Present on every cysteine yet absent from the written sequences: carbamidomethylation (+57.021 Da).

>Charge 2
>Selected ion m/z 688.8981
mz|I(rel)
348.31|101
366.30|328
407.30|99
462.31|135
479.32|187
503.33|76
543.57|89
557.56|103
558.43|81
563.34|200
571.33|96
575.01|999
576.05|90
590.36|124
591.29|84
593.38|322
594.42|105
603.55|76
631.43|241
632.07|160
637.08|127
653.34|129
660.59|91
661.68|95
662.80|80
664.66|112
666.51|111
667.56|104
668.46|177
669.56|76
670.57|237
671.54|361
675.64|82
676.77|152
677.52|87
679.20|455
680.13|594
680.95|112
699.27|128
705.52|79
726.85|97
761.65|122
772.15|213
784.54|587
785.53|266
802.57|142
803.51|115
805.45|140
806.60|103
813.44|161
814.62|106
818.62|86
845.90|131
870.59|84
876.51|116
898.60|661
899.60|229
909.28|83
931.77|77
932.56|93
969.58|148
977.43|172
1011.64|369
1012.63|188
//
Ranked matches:
  DLHLNPAILTAAK, 99%
Formula: C62H105N17O18
Precursor error: -0.5 ppm
Share of listed intensity explained: 47%
Bonds covered: 6 of 12
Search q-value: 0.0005
Precursor neutral mass: 1375.782 Da
Residues the ladder does not order: P6-I8, L9-K13
Marked peaks: 503.33: y5 | 784.54: y8 | 898.60: y9 | 1011.64: y10 | 575.01: y11(2+) | 631.43: y12(2+) | 366.30: b3 | 479.32: b4 | 593.38: b5 | 348.31: b3-H2O | 969.58: b9-H2O | 680.13: precursor-H2O(2+) | 594.42: b5 13C | 785.53: y8 13C | 899.60: y9 13C | 1012.63: y10 13C

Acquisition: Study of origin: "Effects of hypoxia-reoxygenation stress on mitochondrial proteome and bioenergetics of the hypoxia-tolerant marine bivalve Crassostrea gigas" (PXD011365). Sampled organism(s): Magallana gigas. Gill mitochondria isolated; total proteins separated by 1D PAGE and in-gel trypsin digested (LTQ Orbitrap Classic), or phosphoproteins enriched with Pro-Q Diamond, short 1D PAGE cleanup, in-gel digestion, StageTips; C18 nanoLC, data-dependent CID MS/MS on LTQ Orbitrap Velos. Conditions of this sample: material: gill mitochondria; extract: phosphoprotein-enriched mitochondrial proteins. Digest: trypsin. Low-resolution MS/MS; allow 0.5 m/z on fragment masses.